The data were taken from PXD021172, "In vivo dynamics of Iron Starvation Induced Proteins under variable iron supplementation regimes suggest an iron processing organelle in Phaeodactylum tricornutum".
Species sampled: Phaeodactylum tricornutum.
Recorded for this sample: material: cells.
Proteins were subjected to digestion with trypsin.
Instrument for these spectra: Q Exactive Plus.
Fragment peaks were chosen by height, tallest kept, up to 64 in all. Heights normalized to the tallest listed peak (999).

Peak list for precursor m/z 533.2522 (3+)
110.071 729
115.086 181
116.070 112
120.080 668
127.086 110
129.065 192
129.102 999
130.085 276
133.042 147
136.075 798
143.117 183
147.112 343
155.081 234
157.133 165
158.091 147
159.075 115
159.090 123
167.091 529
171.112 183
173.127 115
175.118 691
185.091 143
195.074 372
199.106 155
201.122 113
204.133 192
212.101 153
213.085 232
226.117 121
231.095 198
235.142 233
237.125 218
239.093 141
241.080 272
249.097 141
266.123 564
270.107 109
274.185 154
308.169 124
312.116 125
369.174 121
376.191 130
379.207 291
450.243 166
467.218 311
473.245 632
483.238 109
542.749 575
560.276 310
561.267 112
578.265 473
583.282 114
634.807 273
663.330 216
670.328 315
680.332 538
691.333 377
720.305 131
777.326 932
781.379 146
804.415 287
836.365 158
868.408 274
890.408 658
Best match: EEALAH[Carbamidomethyl]LGC[Carbamidomethyl]SPNSR - 90%
PTMs: carbamidomethylation on H6 and carbamidomethylation on C9
Theoretical neutral mass: 1596.7315 Da
Error: +2.1 ppm
Intensity explained: 40%
Bonds covered: 11 of 13
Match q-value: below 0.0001
From protein: Cation-transporting P-type ATPase N-terminal domain-containing protein (PTTT1_LOCUS34253, A0A8J9X4D7)
Location: 28-41
Protein's organism: Phaeodactylum tricornutum
Residues whose order the peaks leave open: N12-S13
Peak annotations: 110.071 (immonium H), 133.042 (immonium C(cam)), 158.091 (y1-NH3), 175.118 (y1), 231.095 (a2), 237.125 (y4++), 241.080 (b2-H2O), 312.116 (b3-H2O), 376.191 (y3), 379.207 (internal-LAH[Carbamidomethyl]), 450.243 (internal-ALAH[Carbamidomethyl]), 473.245 (y4), 542.749 (y9++), 560.276 (y5), 578.265 (y10++), 634.807 (y11++), 670.328 (y12++), 720.305 (y6), 777.326 (y7), 890.408 (y8)